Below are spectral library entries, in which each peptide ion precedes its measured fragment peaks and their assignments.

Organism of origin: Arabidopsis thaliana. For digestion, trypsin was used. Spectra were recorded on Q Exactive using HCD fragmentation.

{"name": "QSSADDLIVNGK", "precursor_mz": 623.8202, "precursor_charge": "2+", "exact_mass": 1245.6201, "peakList": [[101.071, 237, "a1"], [126.055, 90], [129.103, 177, "y1-H2O"], [130.086, 73, "y1-NH3"], [131.082, 110, "internal-SA-CO"], [136.076, 277], [147.113, 148, "y1"], [159.077, 93, "internal-SA"], [170.093, 147], [171.077, 246], [181.061, 78], [186.124, 92, "y2-H2O"], [188.104, 210, "a2"], [189.124, 124], [198.088, 235, "b2-H2O"], [199.072, 137, "b2-NH3"], [199.181, 99, "internal-LI-CO"], [204.135, 529, "y2"], [216.098, 236, "b2"], [227.176, 82, "internal-LI"], [233.166, 111], [240.099, 72], [261.160, 121], [265.119, 108], [268.093, 132], [274.103, 98, "internal-SAD"], [283.141, 121], [285.120, 81, "b3-H2O"], [286.103, 141, "b3-NH3"], [293.114, 329], [301.151, 323, "y3-NH3"], [302.099, 124, "internal-ADD"], [311.136, 141], [318.178, 999, "y3"], [329.146, 160], [339.129, 151], [342.205, 75, "internal-DLI"], [344.146, 160, "internal-DDL"], [357.139, 165, "b4-NH3"], [364.151, 345], [379.162, 89], [389.131, 110, "internal-SADD"], [400.220, 234, "y4-NH3"], [417.247, 927, "y4"], [457.234, 98, "internal-DDLI"], [471.185, 179, "b5-H2O"], [472.170, 159, "b5-NH3"], [502.214, 105], [530.331, 429, "y5"], [569.186, 134], [586.212, 331, "b6-H2O"], [587.198, 360, "b6-NH3"], [605.809, 93], [606.307, 116], [614.814, 517, "precursor-H2O^2"], [643.416, 265, "y6"], [699.297, 394, "b7-H2O"], [700.289, 169], [758.444, 304, "y7"], [812.382, 321, "b8-H2O"], [873.471, 339, "y8"], [911.449, 92, "b9-H2O"], [944.507, 136, "y9"], [1031.539, 200, "y10"]]}
ID confidence: 0.99

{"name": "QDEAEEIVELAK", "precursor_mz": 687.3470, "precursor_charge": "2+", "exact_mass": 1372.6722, "peakList": [[101.071, 233, "a1"], [102.055, 369, "Imm-E"], [129.103, 289, "y1-H2O"], [130.087, 172, "y1-NH3"], [136.076, 270], [147.113, 429, "y1"], [155.081, 128], [173.434, 240], [181.061, 240], [198.088, 181], [199.072, 154], [200.140, 339, "y2-H2O"], [201.088, 474, "internal-EA"], [218.150, 578, "y2"], [226.083, 294, "b2-H2O"], [227.067, 549, "b2-NH3"], [228.136, 167], [229.116, 148], [243.134, 146, "internal-EI"], [244.093, 346, "b2"], [259.092, 199, "internal-EE"], [263.140, 999], [268.167, 199], [276.135, 242], [325.149, 164], [326.160, 161], [328.113, 194], [330.129, 193, "internal-EAE"], [331.234, 539, "y3"], [338.099, 185], [339.241, 227], [342.203, 243, "internal-EIV"], [343.177, 137], [353.135, 177], [354.129, 229], [355.125, 208, "b3-H2O"], [356.109, 767, "b3-NH3"], [367.235, 347], [373.137, 232, "b3"], [381.141, 135], [409.137, 137], [425.226, 179], [426.163, 127, "b4-H2O"], [427.146, 397, "b4-NH3"], [442.256, 247], [453.236, 133], [460.278, 597, "y4"], [466.305, 130], [471.248, 198, "internal-EEIV"], [555.202, 131, "b5-H2O"], [556.193, 177, "b5-NH3"], [559.345, 659, "y5"], [672.432, 399, "y6"], [678.340, 610, "precursor-H2O^2"], [684.250, 290, "b6-H2O"], [685.232, 173, "b6-NH3"], [731.375, 319], [797.333, 283, "b7-H2O"], [801.476, 581, "y7"], [896.404, 173, "b8-H2O"], [930.519, 423, "y8"], [1001.554, 301, "y9"], [1025.445, 233, "b9-H2O"], [1130.600, 132, "y10"]]}
ID confidence: 0.99

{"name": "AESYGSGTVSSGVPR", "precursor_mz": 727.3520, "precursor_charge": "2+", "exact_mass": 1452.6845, "peakList": [[110.072, 544], [120.080, 207], [129.103, 362], [136.076, 684, "Imm-Y"], [147.113, 348], [173.092, 361, "a2"], [173.433, 442], [175.119, 515, "y1"], [187.107, 202], [201.088, 475, "b2"], [201.123, 205], [214.119, 211], [215.139, 118], [217.081, 390], [221.091, 236], [223.108, 624], [230.114, 371], [251.101, 320], [251.149, 311], [270.107, 312, "b3-H2O"], [272.172, 570, "y2"], [288.117, 340, "b3"], [294.182, 508], [304.162, 112], [308.170, 216], [315.201, 218], [320.160, 125], [382.243, 297], [391.200, 366], [408.225, 957], [409.221, 120], [434.205, 488], [453.245, 928], [454.204, 423], [464.188, 265], [465.177, 241], [470.272, 119], [481.244, 388], [482.202, 705], [483.229, 397], [498.265, 212, "y5-NH3"], [507.291, 182], [515.293, 233, "y5"], [536.251, 372], [553.275, 349], [564.319, 111], [567.291, 409], [568.286, 286], [581.276, 368], [595.285, 753], [602.329, 568, "y6"], [614.315, 290], [701.395, 371, "y7"], [709.356, 307], [710.360, 542], [802.439, 209, "y8"], [859.469, 489, "y9"], [865.379, 235], [892.417, 181], [900.443, 213], [946.501, 346, "y10"], [965.498, 123], [985.480, 199], [1003.518, 999, "y11"]]}
ID confidence: 0.99